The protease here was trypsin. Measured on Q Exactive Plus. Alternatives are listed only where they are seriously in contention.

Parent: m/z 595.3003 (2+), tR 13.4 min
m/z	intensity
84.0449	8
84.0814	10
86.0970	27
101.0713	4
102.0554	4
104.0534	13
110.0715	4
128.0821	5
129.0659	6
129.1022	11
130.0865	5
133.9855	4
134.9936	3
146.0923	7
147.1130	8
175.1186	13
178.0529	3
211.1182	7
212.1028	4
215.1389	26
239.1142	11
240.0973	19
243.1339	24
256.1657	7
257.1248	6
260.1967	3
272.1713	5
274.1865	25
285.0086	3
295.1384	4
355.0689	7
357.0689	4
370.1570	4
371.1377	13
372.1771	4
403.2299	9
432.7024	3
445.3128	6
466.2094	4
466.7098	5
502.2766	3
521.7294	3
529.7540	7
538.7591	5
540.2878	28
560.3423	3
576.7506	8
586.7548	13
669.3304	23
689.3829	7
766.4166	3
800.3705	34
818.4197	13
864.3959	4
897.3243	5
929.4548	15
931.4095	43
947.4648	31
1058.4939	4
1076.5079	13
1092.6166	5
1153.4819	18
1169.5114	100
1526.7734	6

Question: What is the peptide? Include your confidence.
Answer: LEEEEDGKLK (0.99)

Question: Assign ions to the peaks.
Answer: 84.0449 (immonium E-H2O), 84.0814 (immonium K-NH3), 86.0970 (immonium L/I), 102.0554 (immonium E), 129.1022 (y1-H2O), 130.0865 (y1-NH3), 147.1130 (y1), 215.1389 (a2), 243.1339 (b2), 260.1967 (y2), 372.1771 (b3), 445.3128 (y4), 529.7540 (y9-H2O^2+), 538.7591 (y9^2+), 560.3423 (y5), 689.3829 (y6), 818.4197 (y7), 929.4548 (y8-H2O), 947.4648 (y8), 1058.4939 (y9-H2O), 1076.5079 (y9)

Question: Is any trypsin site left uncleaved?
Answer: 1 missed, following K8.